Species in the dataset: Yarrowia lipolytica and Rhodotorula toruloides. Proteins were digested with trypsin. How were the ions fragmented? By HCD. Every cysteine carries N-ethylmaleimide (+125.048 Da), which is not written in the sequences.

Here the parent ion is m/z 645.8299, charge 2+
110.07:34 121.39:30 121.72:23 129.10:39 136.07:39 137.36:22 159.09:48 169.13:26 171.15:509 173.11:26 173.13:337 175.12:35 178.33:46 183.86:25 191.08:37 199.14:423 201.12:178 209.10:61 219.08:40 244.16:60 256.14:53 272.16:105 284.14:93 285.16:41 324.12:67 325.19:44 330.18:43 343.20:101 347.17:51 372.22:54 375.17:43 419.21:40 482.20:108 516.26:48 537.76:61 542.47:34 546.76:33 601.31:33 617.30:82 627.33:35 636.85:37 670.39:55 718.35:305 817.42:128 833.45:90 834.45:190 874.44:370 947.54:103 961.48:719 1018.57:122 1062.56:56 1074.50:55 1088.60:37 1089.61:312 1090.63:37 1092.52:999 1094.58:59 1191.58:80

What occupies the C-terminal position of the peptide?
The residue is arginine (R).

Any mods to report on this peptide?
None to report.

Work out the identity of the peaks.
a2 = 171.15, internal-VT-CO = 173.13, y1 = 175.12, internal-MS-CO = 191.08, b2 = 199.14, internal-VT = 201.12, internal-MS = 219.08, b3 = 330.18, internal-VMSG = 375.17, y3 = 516.26, y9-H2O²⁺ = 537.76, y9²⁺ = 546.76, y4 = 617.30, y5 = 718.35, y6 = 817.42, y7 = 874.44, y8 = 961.48, y9-H2O = 1074.50, y9 = 1092.52, y10 = 1191.58

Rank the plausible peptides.
VVMSGVTTCLR (0.99)

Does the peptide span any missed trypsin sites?
Missed cleavages: none.